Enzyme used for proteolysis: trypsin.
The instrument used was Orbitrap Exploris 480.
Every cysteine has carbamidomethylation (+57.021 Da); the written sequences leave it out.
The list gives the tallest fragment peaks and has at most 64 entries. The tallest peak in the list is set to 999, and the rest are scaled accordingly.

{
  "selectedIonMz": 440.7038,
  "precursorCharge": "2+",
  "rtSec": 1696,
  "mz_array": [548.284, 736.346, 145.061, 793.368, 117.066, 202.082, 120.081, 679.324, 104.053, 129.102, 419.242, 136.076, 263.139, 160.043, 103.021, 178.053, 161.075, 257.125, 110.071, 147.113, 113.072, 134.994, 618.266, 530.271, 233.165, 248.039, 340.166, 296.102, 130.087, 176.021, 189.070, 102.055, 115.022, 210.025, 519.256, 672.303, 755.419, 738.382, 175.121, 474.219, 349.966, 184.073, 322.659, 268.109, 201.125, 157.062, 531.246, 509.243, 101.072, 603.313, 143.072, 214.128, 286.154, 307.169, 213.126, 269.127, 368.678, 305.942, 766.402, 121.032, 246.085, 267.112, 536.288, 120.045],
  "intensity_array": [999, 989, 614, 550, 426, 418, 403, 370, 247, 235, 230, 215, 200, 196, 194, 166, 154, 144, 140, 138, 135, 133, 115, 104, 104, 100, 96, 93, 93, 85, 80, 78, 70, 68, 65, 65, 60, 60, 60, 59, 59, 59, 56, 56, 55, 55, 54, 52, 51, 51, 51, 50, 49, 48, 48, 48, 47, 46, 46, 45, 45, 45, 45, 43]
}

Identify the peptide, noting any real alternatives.
* SGGMERPF: 99%

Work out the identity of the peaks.
Imm-E at 102.055 | Imm-M at 104.053 | a2 at 117.066 | Imm-F at 120.081 | b2 at 145.061 | internal GM-CO at 161.075 | b3-H2O at 184.073 | internal GM at 189.070 | b3 at 202.082 | y2 at 263.139 | internal ER at 286.154 | y5 2+ at 340.166 | y6 2+ at 368.678 | y3 at 419.242 | y4-H2O at 530.271 | y4 at 548.284 | b6 at 618.266 | y5 at 679.324 | y6 at 736.346 | y7 at 793.368

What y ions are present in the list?
y2, y3, y4, y5, y6 and y7.

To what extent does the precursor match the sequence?
With a calculated m/z of 440.7027, the error comes to +2.5 ppm.